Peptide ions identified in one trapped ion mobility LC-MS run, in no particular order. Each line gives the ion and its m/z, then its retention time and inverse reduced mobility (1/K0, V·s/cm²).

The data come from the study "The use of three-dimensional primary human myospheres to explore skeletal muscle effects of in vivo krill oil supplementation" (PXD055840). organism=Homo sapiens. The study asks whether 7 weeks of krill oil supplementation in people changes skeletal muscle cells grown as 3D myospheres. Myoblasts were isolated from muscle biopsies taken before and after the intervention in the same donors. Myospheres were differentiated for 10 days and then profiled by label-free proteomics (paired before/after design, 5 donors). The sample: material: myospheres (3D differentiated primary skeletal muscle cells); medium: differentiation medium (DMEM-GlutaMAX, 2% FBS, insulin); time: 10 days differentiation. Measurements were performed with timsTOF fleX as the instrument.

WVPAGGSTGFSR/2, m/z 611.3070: 20.6 min, 1/K0 0.879
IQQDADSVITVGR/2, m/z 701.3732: 20.2 min, 1/K0 0.947
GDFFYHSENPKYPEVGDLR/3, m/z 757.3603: 25.9 min, 1/K0 0.950
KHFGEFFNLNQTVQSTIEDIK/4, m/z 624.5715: 35.2 min, 1/K0 0.868
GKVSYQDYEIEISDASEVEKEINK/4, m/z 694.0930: 31.1 min, 1/K0 0.887
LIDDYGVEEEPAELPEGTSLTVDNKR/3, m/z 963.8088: 29.5 min, 1/K0 1.128
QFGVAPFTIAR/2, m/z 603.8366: 32.2 min, 1/K0 0.896
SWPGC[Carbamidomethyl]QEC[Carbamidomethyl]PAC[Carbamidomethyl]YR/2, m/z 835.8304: 19.9 min, 1/K0 0.995
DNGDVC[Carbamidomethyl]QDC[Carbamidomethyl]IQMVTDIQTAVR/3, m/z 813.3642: 35.9 min, 1/K0 0.972
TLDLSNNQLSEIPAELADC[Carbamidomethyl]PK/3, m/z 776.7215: 35.6 min, 1/K0 1.003
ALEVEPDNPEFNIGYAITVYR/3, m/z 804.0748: 39.2 min, 1/K0 0.999
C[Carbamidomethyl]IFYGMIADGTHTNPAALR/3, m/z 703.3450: 31.7 min, 1/K0 0.968
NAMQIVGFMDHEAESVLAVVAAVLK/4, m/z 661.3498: 42.2 min, 1/K0 0.925
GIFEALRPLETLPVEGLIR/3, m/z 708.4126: 42.0 min, 1/K0 0.973
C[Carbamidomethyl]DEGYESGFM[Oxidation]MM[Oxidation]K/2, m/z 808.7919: 20.0 min, 1/K0 0.993
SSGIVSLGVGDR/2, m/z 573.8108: 22.8 min, 1/K0 0.860
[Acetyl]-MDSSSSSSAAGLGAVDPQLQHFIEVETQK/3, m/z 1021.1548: 40.7 min, 1/K0 1.142
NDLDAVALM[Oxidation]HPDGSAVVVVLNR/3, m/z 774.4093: 32.3 min, 1/K0 1.029
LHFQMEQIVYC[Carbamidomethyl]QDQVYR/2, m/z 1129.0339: 31.0 min, 1/K0 1.188
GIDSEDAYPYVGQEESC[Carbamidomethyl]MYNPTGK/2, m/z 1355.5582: 29.0 min, 1/K0 1.275
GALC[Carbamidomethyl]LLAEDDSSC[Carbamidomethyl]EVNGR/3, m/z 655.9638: 28.0 min, 1/K0 0.907
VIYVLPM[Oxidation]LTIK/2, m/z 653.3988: 36.7 min, 1/K0 0.975
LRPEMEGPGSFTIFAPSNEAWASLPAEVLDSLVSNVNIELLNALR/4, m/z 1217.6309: 42.2 min, 1/K0 1.025
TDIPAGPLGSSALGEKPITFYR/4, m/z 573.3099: 39.5 min, 1/K0 0.856
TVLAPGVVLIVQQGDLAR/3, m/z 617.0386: 38.2 min, 1/K0 0.941
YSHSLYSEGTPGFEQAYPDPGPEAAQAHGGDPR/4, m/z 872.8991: 23.2 min, 1/K0 1.025
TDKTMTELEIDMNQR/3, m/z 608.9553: 24.7 min, 1/K0 0.867
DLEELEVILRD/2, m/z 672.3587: 40.8 min, 1/K0 0.957
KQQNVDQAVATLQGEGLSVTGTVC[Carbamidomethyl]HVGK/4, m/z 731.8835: 30.0 min, 1/K0 0.980
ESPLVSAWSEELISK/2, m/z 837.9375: 37.0 min, 1/K0 1.056
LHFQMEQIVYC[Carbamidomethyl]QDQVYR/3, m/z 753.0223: 30.9 min, 1/K0 0.883
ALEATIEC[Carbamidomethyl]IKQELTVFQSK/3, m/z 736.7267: 41.3 min, 1/K0 0.952
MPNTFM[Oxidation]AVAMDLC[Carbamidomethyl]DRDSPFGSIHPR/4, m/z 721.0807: 36.9 min, 1/K0 0.939
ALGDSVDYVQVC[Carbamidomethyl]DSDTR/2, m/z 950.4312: 24.4 min, 1/K0 1.084
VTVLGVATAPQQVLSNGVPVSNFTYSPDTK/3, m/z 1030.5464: 37.6 min, 1/K0 1.096
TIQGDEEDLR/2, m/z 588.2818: 13.2 min, 1/K0 0.889
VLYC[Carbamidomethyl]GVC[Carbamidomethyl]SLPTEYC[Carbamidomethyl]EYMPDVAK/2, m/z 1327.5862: 35.5 min, 1/K0 1.264
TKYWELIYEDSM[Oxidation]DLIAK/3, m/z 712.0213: 37.9 min, 1/K0 0.858
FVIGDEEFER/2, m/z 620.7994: 28.1 min, 1/K0 0.896
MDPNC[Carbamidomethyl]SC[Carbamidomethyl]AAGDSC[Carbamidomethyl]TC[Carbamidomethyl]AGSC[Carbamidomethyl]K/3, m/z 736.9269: 9.5 min, 1/K0 0.869
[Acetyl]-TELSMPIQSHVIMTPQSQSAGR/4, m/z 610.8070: 30.2 min, 1/K0 0.868
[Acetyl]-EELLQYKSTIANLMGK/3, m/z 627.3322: 34.0 min, 1/K0 0.922
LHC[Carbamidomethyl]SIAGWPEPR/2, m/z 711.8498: 21.5 min, 1/K0 0.959
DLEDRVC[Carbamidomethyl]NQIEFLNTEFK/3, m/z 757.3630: 36.4 min, 1/K0 0.873
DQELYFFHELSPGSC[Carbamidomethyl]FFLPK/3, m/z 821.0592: 41.7 min, 1/K0 0.951
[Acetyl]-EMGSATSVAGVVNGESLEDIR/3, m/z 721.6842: 32.6 min, 1/K0 0.877
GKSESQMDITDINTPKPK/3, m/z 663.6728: 16.2 min, 1/K0 0.881
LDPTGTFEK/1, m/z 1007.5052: 17.6 min, 1/K0 1.269
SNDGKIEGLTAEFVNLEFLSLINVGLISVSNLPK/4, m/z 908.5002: 42.2 min, 1/K0 1.132
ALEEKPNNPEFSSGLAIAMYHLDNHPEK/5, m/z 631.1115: 31.3 min, 1/K0 0.875
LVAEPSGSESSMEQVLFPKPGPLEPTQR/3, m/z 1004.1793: 33.3 min, 1/K0 1.140
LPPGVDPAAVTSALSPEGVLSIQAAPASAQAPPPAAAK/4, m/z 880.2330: 39.4 min, 1/K0 1.123
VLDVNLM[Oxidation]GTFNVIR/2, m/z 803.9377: 35.4 min, 1/K0 1.025
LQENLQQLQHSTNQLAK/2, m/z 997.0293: 21.1 min, 1/K0 1.156
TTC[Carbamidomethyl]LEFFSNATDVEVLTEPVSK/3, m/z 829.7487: 38.9 min, 1/K0 1.022
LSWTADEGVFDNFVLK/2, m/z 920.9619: 41.1 min, 1/K0 1.121
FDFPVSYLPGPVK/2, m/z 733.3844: 37.4 min, 1/K0 0.976